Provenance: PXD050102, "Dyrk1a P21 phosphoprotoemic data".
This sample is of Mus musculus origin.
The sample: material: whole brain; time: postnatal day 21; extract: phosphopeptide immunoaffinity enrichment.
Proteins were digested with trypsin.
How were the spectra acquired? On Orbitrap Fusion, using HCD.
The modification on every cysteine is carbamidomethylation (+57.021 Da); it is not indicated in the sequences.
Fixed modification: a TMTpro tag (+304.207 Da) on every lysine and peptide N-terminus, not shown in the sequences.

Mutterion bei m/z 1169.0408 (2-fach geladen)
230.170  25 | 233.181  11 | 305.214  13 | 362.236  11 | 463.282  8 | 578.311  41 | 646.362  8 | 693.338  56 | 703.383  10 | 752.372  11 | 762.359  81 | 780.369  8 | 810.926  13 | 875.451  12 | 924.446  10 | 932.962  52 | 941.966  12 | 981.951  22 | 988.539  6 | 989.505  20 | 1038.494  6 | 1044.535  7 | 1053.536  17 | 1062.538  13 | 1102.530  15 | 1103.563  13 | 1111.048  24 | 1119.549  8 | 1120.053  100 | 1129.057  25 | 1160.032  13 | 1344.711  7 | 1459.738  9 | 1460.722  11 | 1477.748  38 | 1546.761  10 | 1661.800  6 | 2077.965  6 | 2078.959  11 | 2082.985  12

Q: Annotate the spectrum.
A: 1477.748 is y10, 362.236 is b1 +G, 463.282 is b2 +T, 578.311 is b3 +D, 693.338 is b4 +D, 752.372 is b8(2+), 924.446 is b11(2+) +SQE, 981.951 is b12(2+) +D, 1038.494 is b13(2+) +L, 1102.530 is b14(2+) +Q, 1459.738 is y10-H2O, 1460.722 is y10-NH3, 1546.761 is y11-H3PO4, 1661.800 is y12-H3PO4, 762.359 is b5-H3PO4, 646.362 is b7-H3PO4(2+), 703.383 is b8-H3PO4(2+), 810.926 is b10-H3PO4(2+), 875.451 is b11-H3PO4(2+), 932.962 is b12-H3PO4(2+), 989.505 is b13-H3PO4(2+), 1053.536 is b14-H3PO4(2+), 1120.053 is prec-H3PO4(2+), 1160.032 is prec-H2O(2+), 988.539 is int. PKNSQE, 305.214 is whole tag

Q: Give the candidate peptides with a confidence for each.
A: GTDDS(+79.97)PKNSQEDLQD (confidence 0.99)

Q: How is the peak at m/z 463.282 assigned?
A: Ion b2 is the peak at m/z 463.282: the first 2 residues (GT), charge 1+.